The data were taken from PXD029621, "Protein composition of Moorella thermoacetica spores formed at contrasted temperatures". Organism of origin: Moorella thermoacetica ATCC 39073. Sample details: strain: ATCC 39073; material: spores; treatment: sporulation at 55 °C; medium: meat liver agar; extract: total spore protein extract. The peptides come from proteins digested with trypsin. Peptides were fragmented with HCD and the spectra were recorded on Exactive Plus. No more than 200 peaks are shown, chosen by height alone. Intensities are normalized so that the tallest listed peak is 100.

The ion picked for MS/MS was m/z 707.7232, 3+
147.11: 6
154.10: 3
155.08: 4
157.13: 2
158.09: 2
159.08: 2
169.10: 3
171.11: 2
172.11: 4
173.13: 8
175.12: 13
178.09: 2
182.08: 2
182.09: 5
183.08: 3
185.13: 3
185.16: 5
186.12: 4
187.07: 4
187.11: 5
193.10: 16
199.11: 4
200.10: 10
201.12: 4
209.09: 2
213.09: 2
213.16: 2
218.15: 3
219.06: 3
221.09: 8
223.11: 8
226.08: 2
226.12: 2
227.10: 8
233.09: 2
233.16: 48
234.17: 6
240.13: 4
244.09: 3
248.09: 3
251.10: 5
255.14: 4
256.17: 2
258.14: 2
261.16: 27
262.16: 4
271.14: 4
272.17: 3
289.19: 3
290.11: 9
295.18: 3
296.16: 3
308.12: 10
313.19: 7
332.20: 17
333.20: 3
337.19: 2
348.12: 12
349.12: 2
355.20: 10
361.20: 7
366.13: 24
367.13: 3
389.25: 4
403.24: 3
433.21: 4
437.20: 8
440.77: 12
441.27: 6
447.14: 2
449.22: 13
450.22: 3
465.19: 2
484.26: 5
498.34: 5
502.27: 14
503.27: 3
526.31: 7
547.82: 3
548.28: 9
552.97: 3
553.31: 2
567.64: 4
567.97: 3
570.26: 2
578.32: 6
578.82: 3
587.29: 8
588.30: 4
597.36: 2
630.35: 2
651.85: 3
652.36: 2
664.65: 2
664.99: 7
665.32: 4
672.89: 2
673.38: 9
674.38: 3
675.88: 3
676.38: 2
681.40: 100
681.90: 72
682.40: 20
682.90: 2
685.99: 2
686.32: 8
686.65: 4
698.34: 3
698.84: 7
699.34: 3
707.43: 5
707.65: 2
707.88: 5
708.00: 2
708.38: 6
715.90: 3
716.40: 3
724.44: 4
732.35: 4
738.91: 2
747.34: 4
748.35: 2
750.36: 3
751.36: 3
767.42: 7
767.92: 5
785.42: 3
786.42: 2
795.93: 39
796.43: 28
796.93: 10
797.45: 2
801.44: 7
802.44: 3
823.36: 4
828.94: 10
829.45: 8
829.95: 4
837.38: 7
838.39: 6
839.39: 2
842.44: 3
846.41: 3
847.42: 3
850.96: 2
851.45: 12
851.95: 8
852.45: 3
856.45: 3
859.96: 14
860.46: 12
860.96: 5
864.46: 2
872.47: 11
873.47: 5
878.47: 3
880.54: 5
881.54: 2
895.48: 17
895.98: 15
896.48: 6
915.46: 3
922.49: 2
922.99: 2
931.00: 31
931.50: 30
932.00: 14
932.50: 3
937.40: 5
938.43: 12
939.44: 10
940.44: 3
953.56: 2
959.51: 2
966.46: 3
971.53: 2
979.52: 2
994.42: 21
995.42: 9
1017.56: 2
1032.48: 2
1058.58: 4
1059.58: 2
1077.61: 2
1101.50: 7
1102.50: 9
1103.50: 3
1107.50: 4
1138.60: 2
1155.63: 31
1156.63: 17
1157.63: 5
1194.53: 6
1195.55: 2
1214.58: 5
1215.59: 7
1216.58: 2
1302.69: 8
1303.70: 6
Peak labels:
mz,ion
175.12,y1 +R
272.17,y2 +P
498.34,y4 +LL
724.44,y6 +PE
880.54,y7 +R
440.77,y7^2+
547.82,y9^2+ +VD
597.36,y10^2+ +V
681.40,y12^2+ +PA
738.91,y13^2+ +D
767.42,y14^2+ +G
795.93,y15^2+ +G
859.96,y16^2+ +Q
895.48,y17^2+ +A
931.00,y18^2+ +A
261.16,b2 +FI
332.20,b3 +A
158.09,y1-NH3
255.14,y2-NH3
1077.61,y9-NH3
672.89,y12-NH3^2+
850.96,y16-H2O^2+
851.45,y16-NH3^2+
922.49,y18-NH3^2+
233.16,a2
157.13,int. IA-CO
169.10,int. PA
171.11,int. AV
172.11,int. AQ-CO
185.13,int. IA
199.11,int. PE-CO
200.10,int. AQ
209.09,int. PE-H2O
213.09,int. DP
227.10,int. PE
256.17,int. IAA
271.14,int. AAQ
234.17,a2 isotope
262.16,b2 isotope
333.20,b3 isotope
441.27,y7^2+ isotope
681.90,y12^2+ isotope
682.40,y12^2+ 2nd isotope
682.90,y12^2+ 3rd isotope
767.92,y14^2+ isotope
796.43,y15^2+ isotope
796.93,y15^2+ 2nd isotope
851.95,y16-NH3^2+ isotope
852.45,y16-NH3^2+ 2nd isotope
860.46,y16^2+ isotope
860.96,y16^2+ 2nd isotope
881.54,y7 isotope
895.98,y17^2+ isotope
896.48,y17^2+ 2nd isotope
922.99,y18-NH3^2+ isotope
931.50,y18^2+ isotope
932.00,y18^2+ 2nd isotope
932.50,y18^2+ 3rd isotope
Peptide call: FIAAQGGDPAVVDRPELLPR - 0.99
Elemental formula: C95H153N27O28; Monoisotopic mass: 2120.1378 Da; Matched intensity: 49%; Backbone bonds with an ion: 14 of 19; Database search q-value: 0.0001; Observed mass: 2120.148 Da; Order not fixed by the main ion series: F1-I2, P9-A10, V12-D13, P15-E16